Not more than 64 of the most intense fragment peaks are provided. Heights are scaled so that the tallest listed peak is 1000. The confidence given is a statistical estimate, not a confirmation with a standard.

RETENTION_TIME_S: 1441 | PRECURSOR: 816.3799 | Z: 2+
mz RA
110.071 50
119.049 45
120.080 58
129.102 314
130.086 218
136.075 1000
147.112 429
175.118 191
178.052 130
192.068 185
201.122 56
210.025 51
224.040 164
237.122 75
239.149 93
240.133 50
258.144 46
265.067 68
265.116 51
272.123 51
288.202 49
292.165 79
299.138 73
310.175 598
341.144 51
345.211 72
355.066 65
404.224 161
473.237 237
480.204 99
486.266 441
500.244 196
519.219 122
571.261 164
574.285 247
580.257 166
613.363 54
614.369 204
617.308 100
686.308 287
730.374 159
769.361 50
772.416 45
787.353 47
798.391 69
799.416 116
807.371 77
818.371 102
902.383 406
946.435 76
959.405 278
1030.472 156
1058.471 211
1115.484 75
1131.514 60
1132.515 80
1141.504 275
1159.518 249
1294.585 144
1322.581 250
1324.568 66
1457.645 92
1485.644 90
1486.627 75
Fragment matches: 147.112 is y1, 310.175 is y2, 473.237 is y3, 574.285 is y4, 730.374 is y6, 1132.515 is y10, 500.244 is b4, 686.308 is b6, 787.353 is b7, 902.383 is b8, 959.405 is b9, 480.204 is b9^2, 1058.471 is b10, 1159.518 is b11, 580.257 is b11^2, 1322.581 is b12, 1485.644 is b13, 129.102 is y1-H2O, 130.086 is y1-NH3, 292.165 is y2-H2O, 1115.484 is y10-NH3, 239.149 is b2-NH3, 1141.504 is b11-H2O, 571.261 is b11-H2O^2, 1030.472 is a10, 1294.585 is a12, 1457.645 is a13, 807.371 is precursor-H2O^2, 201.122 is int VT, 237.122 is int TY-CO, 240.133 is int GVT-H2O, 258.144 is int GVT, 265.116 is int TY, 272.123 is int DGV, 136.075 is immonium Y
Proposed peptides:
1. VREDADTDGVTYYK, firm, 99%
Precursor neutral mass: 1630.745 Da; Order taken from the database: V1-D4, A5-D6

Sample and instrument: Cleavage enzyme: trypsin. The instrument was Q Exactive HF.